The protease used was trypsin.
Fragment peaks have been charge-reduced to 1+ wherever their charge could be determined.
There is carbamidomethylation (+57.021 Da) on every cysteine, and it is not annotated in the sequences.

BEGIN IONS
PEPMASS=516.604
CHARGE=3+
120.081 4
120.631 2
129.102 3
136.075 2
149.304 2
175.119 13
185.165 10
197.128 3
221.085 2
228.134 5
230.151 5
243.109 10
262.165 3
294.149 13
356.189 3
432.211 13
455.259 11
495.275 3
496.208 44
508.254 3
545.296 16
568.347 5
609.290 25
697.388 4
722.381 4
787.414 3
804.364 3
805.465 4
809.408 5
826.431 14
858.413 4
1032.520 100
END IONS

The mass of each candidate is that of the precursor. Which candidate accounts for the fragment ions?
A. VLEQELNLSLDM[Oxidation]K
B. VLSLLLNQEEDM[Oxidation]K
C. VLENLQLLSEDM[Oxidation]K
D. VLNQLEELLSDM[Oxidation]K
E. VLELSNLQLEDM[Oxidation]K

The answer is D.

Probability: 0.99
Annotated peaks: y4 at 496.208; y5 at 609.290; y5-CH4SO at 545.296; b7 at 826.431; y4-CH4SO at 432.211; y2 at 294.149; b4 at 455.259; a2 at 185.165; b7-NH3 at 809.408; b5 at 568.347; y2-CH4SO at 230.151; y6 at 722.381; b6 at 697.388; parent-CH4SO+++ at 495.275; y1-H2O at 129.102